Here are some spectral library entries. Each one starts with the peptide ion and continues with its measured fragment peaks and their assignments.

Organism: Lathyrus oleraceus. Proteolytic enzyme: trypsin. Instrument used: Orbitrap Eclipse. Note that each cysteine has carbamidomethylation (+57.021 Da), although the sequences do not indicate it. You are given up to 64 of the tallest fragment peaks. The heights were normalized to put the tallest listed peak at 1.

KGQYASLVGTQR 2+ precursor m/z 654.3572
x:120.080 I:0.27
x:129.101 I:0.40
x:147.112 I:0.05
x:168.112 I:0.04 assignment:b2-H2O
x:175.118 I:0.12 assignment:y1
x:186.087 I:0.05 assignment:internal GQ
x:186.123 I:0.12 assignment:b2
x:195.112 I:0.07
x:207.112 I:0.20 assignment:internal YA-CO
x:217.097 I:0.05
x:235.107 I:0.11 assignment:internal YA
x:252.134 I:0.09
x:261.155 I:0.09
x:296.171 I:0.09 assignment:b3-H2O
x:297.155 I:0.15 assignment:b3-NH3
x:304.128 I:0.11
x:314.182 I:0.17 assignment:b3
x:349.150 I:0.07 assignment:internal GQY
x:404.225 I:0.05 assignment:y3
x:432.224 I:0.05
x:433.171 I:0.04
x:444.220 I:0.05 assignment:y4-NH3
x:449.250 I:0.11 assignment:a4
x:451.182 I:0.04
x:460.219 I:0.08 assignment:b4-NH3
x:461.246 I:0.42 assignment:y4
x:477.246 I:0.13 assignment:b4
x:481.201 I:0.32
x:501.264 I:0.05
x:520.288 I:0.08 assignment:a5
x:528.271 I:0.06
x:531.255 I:0.07 assignment:b5-NH3
x:537.283 I:0.23
x:548.283 I:0.16 assignment:b5
x:552.794 I:0.14 assignment:y10-H2O(2+)
x:560.315 I:0.37 assignment:y5
x:565.234 I:0.08
x:580.799 I:0.24
x:635.315 I:0.05 assignment:b6
x:636.344 I:0.05
x:636.833 I:0.08
x:637.262 I:0.04
x:645.347 I:0.38 assignment:precursor-H2O(2+)
x:645.843 I:0.44 assignment:precursor-NH3(2+)
x:673.398 I:0.29 assignment:y6
x:730.385 I:0.18 assignment:b7-H2O
x:744.400 I:0.22
x:748.399 I:0.11 assignment:b7
x:760.431 I:0.91 assignment:y7
x:807.399 I:0.05
x:831.468 I:1.00 assignment:y8
x:843.467 I:0.12
x:847.466 I:0.12 assignment:b8
x:857.482 I:0.15
x:986.524 I:0.15
x:994.531 I:0.90 assignment:y9
x:1047.509 I:0.07
x:1073.558 I:0.31
x:1105.569 I:0.05 assignment:y10-NH3
x:1122.588 I:0.18 assignment:y10
x:1160.590 I:0.12
x:1161.575 I:0.05
x:1162.577 I:0.06 assignment:y11-NH3
x:1179.609 I:0.86 assignment:y11
ID confidence: confident, 99%